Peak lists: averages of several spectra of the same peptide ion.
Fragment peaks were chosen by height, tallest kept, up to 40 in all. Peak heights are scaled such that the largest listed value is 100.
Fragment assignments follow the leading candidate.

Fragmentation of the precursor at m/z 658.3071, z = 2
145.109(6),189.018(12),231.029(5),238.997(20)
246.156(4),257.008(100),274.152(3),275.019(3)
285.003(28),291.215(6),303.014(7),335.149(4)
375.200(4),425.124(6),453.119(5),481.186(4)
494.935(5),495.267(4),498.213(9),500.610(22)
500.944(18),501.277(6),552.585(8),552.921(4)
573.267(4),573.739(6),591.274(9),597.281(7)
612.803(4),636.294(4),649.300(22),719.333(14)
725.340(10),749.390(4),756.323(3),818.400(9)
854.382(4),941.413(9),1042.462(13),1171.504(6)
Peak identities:
335.149,y2+ +C[Carbamidomethyl]R
498.213,y3+ +Y
597.281,y4+ +V
725.340,y5+ +Q
854.382,y6+ +E
941.413,y7+ +S
1042.462,y8+ +T
274.152,b1+ +[iTRAQ4plex]-E
375.200,b2+ +T
591.274,b4+ +SE
719.333,b5+ +Q
818.400,b6+ +V
481.186,y3-NH3+
573.267,b4-H2O+
246.156,a1+
649.300,precursor-H2O++
145.109,cleaved tag
Peptide candidates:
* [iTRAQ4plex]-ETSEQVYC[Carbamidomethyl]R, probability 99%
Modified residues: an iTRAQ 4-plex tag on the N-terminus and carbamidomethylation on C8
Explained intensity: 32%
Backbone bonds with an ion: 7 of 8
Residues the ladder does not order: C8-R9

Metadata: This one is from Plasmodium falciparum. Spectra were acquired by HCD fragmentation.